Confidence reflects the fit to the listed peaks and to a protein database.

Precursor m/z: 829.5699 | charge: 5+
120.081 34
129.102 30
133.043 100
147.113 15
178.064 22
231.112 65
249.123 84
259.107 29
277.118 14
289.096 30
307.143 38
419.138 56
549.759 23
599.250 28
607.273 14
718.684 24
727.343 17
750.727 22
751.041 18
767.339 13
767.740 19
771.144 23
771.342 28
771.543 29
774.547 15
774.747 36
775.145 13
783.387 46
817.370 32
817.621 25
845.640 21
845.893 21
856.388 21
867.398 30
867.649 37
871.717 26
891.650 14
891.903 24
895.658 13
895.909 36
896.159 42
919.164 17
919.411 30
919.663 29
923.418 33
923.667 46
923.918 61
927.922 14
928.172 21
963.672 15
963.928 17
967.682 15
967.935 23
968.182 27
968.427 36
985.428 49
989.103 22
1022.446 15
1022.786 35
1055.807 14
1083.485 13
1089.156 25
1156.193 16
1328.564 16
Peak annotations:
- 147.113: y1 +K
- 307.143: y2 +C(+57.02)
- 599.250: y4 +YE
- 727.343: y5 +K
- 856.388: y6 +E
- 985.428: y7 +E
- 549.759: y8^2 +I
- 607.273: y9^2 +D
- 1328.564: y10 +D
- 871.717: y21^3
- 1022.446: y25^3
- 1089.156: y27^3 +TV
- 277.118: b2 +EF
- 129.102: y1-H2O
- 259.107: b2-H2O
- 419.138: b3-H2O
- 249.123: a2
- 120.081: imm F
- 133.043: imm C(cam)
- 1022.786: y25^3 iso1
Leading candidate: EFC(+57.02)QNSITVTHVDKRDDDNLNENADDIEEKYEC(+57.02)K, very likely
Mass error: +1.5 ppm; Share of listed intensity explained: 37%; Bond coverage: 13 of 33; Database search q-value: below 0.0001; Order taken from the database: E1-F2, C3-I7, T8-V9, T10-D13, K14-A24, Y31-E32

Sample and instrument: The proteins underwent trypsin digestion. MS/MS on Orbitrap Exploris 480, fragmentation by HCD.